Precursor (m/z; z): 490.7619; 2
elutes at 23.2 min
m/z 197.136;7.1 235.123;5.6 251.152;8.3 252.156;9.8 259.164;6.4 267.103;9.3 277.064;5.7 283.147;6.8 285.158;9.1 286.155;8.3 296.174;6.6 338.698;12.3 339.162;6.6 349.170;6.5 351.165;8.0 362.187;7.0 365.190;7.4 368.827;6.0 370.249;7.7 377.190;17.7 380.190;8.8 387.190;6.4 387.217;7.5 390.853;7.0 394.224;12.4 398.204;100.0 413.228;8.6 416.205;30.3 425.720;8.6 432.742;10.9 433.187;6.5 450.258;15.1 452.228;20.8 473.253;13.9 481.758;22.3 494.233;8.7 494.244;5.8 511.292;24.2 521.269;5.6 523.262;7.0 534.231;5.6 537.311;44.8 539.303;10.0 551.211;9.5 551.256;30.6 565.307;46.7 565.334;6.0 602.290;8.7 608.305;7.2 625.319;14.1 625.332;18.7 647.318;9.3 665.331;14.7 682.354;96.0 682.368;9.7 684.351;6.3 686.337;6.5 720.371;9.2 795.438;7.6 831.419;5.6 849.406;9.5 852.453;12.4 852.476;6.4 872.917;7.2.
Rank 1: QGLGNLHEL
Chance of being right: 0.99
Modifications: none
Formula: C42H69N13O14
Mass error: +0.6 ppm
Precursor neutral mass: 979.509 Da
Fragment assignments: LH internal at 251.152, LGN internal at 285.158, b4-17 at 339.162, y3-18 at 380.190, y3 at 398.204, b8-18^2+ at 416.205, b5-18 at 452.228, precursor-18^2+ at 481.758, NLHE internal at 494.233, y4 at 511.292, b6-18 at 565.307, y5-17 at 608.305, y5 at 625.332, y6-17 at 665.331, y6 at 682.354, b7 at 720.371, y7 at 795.438, b8-18 at 831.419, b8 at 849.406, y8 at 852.453

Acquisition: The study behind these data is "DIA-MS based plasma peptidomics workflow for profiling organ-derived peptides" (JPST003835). The sample was obtained from Mus musculus. Sample conditions: material: plasma; extract: endogenous peptide extract. No protease step here; the peptides were measured undigested. Measurements were performed with timsTOF HT as the instrument.